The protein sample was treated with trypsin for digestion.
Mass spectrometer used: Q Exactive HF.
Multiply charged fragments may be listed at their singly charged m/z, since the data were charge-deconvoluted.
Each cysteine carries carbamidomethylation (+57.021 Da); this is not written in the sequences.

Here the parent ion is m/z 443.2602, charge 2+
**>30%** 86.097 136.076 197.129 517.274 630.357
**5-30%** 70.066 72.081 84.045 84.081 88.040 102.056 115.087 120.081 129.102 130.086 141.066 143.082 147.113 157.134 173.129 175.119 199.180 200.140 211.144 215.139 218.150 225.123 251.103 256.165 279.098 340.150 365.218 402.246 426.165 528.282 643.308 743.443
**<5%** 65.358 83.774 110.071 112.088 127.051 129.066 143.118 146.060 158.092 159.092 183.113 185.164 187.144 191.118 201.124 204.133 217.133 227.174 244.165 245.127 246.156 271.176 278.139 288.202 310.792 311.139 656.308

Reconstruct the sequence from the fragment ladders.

A precursor at m/z 443.2602 with charge 2+ means a neutral mass of 884.506 Da.

y ladder (C-terminus first), start = water + proton (19.018):
y1 175.119: +156.101 = R
y2 288.202: +113.083 = L/I
y3 402.246: +114.044 = N
y4 517.274: +115.028 = D
y5 630.357: +113.083 = L/I
y6 743.443: +113.086 = L/I
Gap between the last y ion and the whole peptide (MH+): 142.07 = tentatively A + A

b series, read from the N-terminus, starting from a proton (1.007):
b2 143.082: +142.075 = tentatively A + A
b3 256.165: +113.083 = L/I

These steps get as far as [142.075]LLDNLR, leaving the gaps open. L = Leu or Ile.

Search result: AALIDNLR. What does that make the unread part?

AA weighs 142.074, for the gap of 142.075.
Total: 884.508 Da calculated, 884.506 Da from the precursor.

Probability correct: 99%
Annotated peaks:
86.10,immonium L/I
517.27,y4
630.36,y5
199.18,int(LI-CO)
115.09,a2
143.08,b2
402.25,y3
743.44,y6
256.17,b3
175.12,y1
88.04,immonium D
288.20,y2
271.18,y2-NH3
112.09,immonium R-NH3
227.17,int(LI)
158.09,y1-NH3